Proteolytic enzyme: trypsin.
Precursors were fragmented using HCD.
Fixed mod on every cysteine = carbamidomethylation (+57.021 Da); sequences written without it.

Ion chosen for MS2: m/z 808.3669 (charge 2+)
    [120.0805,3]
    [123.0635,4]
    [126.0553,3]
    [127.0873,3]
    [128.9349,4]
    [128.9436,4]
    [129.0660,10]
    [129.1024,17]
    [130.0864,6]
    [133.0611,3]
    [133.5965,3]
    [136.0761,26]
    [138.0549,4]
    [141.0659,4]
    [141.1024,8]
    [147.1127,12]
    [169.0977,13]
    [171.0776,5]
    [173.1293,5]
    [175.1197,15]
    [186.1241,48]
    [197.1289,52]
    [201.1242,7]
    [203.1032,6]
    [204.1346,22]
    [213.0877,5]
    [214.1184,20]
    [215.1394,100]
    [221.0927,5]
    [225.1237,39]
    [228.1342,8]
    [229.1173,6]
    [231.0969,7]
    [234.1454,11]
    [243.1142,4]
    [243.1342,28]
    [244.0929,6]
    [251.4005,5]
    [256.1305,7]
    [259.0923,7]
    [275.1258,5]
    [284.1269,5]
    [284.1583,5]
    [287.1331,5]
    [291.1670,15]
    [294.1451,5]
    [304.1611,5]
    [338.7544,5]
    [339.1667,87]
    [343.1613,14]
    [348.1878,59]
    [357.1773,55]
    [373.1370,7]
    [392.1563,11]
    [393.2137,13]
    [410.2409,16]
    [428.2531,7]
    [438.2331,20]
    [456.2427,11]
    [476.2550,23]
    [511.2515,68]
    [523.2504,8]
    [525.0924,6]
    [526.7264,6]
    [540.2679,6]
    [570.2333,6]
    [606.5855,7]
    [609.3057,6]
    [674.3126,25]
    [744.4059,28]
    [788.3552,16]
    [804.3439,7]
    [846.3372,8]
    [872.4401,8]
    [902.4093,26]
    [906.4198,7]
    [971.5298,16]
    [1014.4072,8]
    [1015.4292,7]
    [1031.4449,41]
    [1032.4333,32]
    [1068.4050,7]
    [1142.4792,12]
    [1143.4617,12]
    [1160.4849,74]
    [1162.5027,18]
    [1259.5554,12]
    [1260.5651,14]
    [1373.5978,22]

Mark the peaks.
147.1127 -> y1 +K, 204.1346 -> y2 +G, 291.1670 -> y3 +S, 348.1878 -> y4 +G, 511.2515 -> y5 +Y, 674.3126 -> y6 +Y, 788.3552 -> y7 +N, 902.4093 -> y8 +N, 1031.4449 -> y9 +E, 1160.4849 -> y10 +E, 1259.5554 -> y11 +V, 1373.5978 -> y12 +N, 243.1342 -> b2 +EI, 357.1773 -> b3 +N, 456.2427 -> b4 +V, 129.1024 -> y1-H2O, 130.0864 -> y1-NH3, 186.1241 -> y2-H2O, 1142.4792 -> y10-H2O, 1143.4617 -> y10-NH3, 225.1237 -> b2-H2O, 339.1667 -> b3-H2O, 438.2331 -> b4-H2O, 215.1394 -> a2, 428.2531 -> a4, 201.1242 -> internal VE-CO, 214.1184 -> internal NV, 221.0927 -> internal YG, 228.1342 -> internal IN, 229.1173 -> internal VE, 231.0969 -> internal EE-CO, 244.0929 -> internal EN, 259.0923 -> internal EE, 343.1613 -> internal NVE, 373.1370 -> internal EEN, 392.1563 -> internal NNY, 136.0761 -> imm(Y), 1260.5651 -> y11 13C

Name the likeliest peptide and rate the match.
EINVEENNYYGSGK
Probability correct: 99%